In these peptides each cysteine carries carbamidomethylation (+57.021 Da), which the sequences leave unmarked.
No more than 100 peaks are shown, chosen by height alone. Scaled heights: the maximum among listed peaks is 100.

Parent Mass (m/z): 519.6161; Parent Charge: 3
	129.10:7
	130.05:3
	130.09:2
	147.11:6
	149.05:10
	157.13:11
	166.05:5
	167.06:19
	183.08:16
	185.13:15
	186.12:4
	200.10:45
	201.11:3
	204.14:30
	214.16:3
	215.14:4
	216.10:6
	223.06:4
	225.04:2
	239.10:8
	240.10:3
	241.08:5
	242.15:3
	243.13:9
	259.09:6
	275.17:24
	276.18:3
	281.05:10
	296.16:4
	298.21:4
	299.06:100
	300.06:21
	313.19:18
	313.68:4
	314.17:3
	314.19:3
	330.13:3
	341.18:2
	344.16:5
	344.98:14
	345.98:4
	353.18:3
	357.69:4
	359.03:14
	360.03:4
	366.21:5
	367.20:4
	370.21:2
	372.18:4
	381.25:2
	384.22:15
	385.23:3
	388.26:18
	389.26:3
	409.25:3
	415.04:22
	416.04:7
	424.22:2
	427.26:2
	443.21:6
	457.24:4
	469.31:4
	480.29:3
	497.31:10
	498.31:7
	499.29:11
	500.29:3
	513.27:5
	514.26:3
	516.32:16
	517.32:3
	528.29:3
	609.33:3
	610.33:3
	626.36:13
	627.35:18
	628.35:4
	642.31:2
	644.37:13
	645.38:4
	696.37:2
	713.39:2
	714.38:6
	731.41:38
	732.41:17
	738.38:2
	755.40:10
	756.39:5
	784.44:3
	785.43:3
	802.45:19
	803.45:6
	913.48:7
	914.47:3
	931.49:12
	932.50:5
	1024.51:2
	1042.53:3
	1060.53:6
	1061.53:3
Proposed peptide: AQIALEEASQQLAGK (99%)
Mods: none
Elemental formula: C66H113N19O24
Error: +3.8 ppm
Explained intensity: 63%
Species: Homo sapiens
Observed mass: 1555.826 Da
Order not fixed by the main ion series: A1-Q2
Assigned peaks: y(1)-18 129.10; y(1)-17 130.09; y(1) 147.11; int. IA-28 157.13; b(2)-17 183.08; int. IA 185.13; y(2)-18 186.12; b(2) 200.10; b(2)+i 201.11; y(2) 204.14; int. QI-28 214.16; int. LE-28 215.14; int. SQ 216.10; int. EE-18 241.08; int. QI 242.15; int. LE 243.13; int. EE 259.09; y(3) 275.17; y(3)+i 276.18; b(3)-17 296.16; int. IAL 298.21; b(3) 313.19; y(6)-17(2+) 314.17; b(3)+i 314.19; int. EEA 330.13; int. SQQ 344.16; y(7)-17(2+) 357.69; y(7)(2+) 366.21; b(4)-17 367.20; int. QQL 370.21; int. LEE 372.18; b(4) 384.22; b(4)+i 385.23; y(4) 388.26; y(4)+i 389.26; int. IALE 427.26; int. ALEE 443.21; y(9)-18(2+) 457.24; b(5)-17 480.29; b(5) 497.31; y(5)-17 499.29; y(5)-17+i 500.29; y(5) 516.32; y(5)+i 517.32; b(6) 626.36; y(6)-17 627.35; y(6)-17+i 628.35; y(6) 644.37; y(6)+i 645.38; y(7)-17 714.38; y(7) 731.41; y(7)+i 732.41; b(7) 755.40; y(8)-18 784.44; y(8)-17 785.43; y(8) 802.45; y(8)+i 803.45; y(9) 931.49; y(9)+i 932.50; y(10)-18 1042.53; y(10) 1060.53; y(10)+i 1061.53

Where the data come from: Sample from Homo sapiens. The protease here was trypsin. Precursors were fragmented using HCD.